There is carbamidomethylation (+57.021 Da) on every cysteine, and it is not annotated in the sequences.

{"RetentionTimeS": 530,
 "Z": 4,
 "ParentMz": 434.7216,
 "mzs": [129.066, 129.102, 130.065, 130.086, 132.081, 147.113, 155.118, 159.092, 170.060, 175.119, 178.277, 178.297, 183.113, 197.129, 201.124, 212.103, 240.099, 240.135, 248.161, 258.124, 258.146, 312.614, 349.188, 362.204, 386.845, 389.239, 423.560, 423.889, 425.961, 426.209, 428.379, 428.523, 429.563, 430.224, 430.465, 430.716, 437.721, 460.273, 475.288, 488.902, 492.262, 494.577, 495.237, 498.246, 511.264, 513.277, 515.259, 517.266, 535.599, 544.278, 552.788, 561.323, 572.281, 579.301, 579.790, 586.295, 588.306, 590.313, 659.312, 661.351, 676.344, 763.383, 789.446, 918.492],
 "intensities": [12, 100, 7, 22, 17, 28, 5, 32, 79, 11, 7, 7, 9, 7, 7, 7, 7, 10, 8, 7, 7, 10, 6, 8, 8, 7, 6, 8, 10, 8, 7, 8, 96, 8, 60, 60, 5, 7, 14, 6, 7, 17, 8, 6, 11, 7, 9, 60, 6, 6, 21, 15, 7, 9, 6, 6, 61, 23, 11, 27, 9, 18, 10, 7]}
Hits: {"WGSRPSSSKSDTALEK": 0.90}
Theoretical neutral mass: 1734.8537 Da; Backbone bonds with an ion: 7 of 15; Precursor neutral mass: 1734.857 Da
Marked peaks: 129.102 = y1-H2O+ | 430.465 = parent-NH3++++ | 430.716 = parent-NH3++++ isotope | 517.266 = y15+++ | 159.092 = imm W | 147.113 = y1+ | 130.086 = y1-NH3+ | 763.383 = y7+ | 561.323 = y5+ | 676.344 = y6+ | 430.224 = parent-H2O++++ | 426.209 = b12+++ | 460.273 = y4+ | 389.239 = y3+ | 258.146 = y2-H2O+ | 437.721 = y8-NH3++

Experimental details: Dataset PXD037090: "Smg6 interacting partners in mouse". The sample under study is from Mus musculus. The study asks how the NMD endonuclease SMG6 acts in male germ cells and whether it links to the chromatoid body and the piRNA pathway. Testis lysates from adult mice were immunoprecipitated with anti-SMG6, anti-SMG7 or rabbit IgG control, and the bound proteins were identified by mass spectrometry. Recorded for this sample: material: chromatoid body from testis; genotype: Smg6 germ-cell conditional knockout (Ngn3-Cre); extract: DDX4 immunoprecipitation (chromatoid body isolation). The enzyme used for digestion was trypsin. Instrument: LTQ Orbitrap Elite, HCD.